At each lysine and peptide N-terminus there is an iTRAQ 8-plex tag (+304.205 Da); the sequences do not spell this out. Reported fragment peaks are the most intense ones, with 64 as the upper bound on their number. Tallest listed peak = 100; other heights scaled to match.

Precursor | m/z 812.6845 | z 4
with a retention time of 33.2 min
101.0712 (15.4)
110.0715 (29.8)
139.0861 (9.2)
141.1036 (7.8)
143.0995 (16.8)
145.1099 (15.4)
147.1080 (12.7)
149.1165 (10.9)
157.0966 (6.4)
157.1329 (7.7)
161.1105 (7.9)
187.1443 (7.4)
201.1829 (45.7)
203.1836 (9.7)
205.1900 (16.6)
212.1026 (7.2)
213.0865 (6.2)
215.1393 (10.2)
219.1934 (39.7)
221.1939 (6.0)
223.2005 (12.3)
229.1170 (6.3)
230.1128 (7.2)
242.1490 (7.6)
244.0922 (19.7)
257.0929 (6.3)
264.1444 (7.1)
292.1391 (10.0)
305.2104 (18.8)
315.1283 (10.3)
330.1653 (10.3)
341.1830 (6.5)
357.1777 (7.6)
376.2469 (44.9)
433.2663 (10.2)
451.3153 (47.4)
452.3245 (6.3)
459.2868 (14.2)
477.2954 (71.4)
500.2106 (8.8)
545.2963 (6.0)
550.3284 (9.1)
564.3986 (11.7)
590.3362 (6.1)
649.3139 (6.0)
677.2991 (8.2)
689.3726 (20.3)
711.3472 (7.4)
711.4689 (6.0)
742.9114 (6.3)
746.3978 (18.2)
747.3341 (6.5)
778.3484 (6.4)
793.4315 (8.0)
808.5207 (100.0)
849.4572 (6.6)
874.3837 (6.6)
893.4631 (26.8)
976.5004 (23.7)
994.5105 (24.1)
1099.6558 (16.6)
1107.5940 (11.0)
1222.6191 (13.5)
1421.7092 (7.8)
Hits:
* ATPN[Deamidated]GFTLDQAIQTGVDNPGHPFIK: almost certain
Modified residues: deamidation on N4 | Theoretical neutral mass: 3246.7135 Da | Share of listed intensity explained: 67% | Organism: Acanthochromis polyacanthus
Peak labels:
* 808.5207 = y4
* 477.2954 = b2
* 451.3153 = y1
* 376.2469 = b1
* 110.0715 = immonium H
* 893.4631 = b6
* 994.5105 = b7
* 976.5004 = b7-H2O
* 689.3726 = b4
* 244.0922 = int(DQ)
* 305.2104 = whole tag
* 746.3978 = b5
* 1099.6558 = y7
* 101.0712 = immonium Q
* 459.2868 = b2-H2O
* 1222.6191 = b9
* 564.3986 = y2
* 1107.5940 = b8
* 330.1653 = int(TLD)
* 315.1283 = int(DQA)
* 215.1393 = int(TL)
* 292.1391 = int(PGH)
* 550.3284 = y7 2+
* 793.4315 = y12 2+
* 1421.7092 = b11
* 357.1777 = int(LDQ)
* 242.1490 = int(IQ)
* 187.1443 = int(TL-CO)
* 212.1026 = int(NP)
* 230.1128 = int(QT)
* 157.0966 = int(GV)
* 229.1170 = int(LD)
* 742.9114 = y11 2+
* 213.0865 = int(PN[Deamidated])
* 711.4689 = y3

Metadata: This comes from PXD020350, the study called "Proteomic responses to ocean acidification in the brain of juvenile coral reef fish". Taxonomy: Acanthochromis polyacanthus. Experimental condition: material: whole brain; time: juvenile, 5 weeks old; extract: protein, tryptic peptides, SCX fractionated; mixed channels: control and elevated CO2 (short-term, long-term, inter-generational) for sensitive and tolerant parental phenotypes. Digestion of the proteins employed trypsin. Tandem mass spectra were obtained on Q Exactive HF.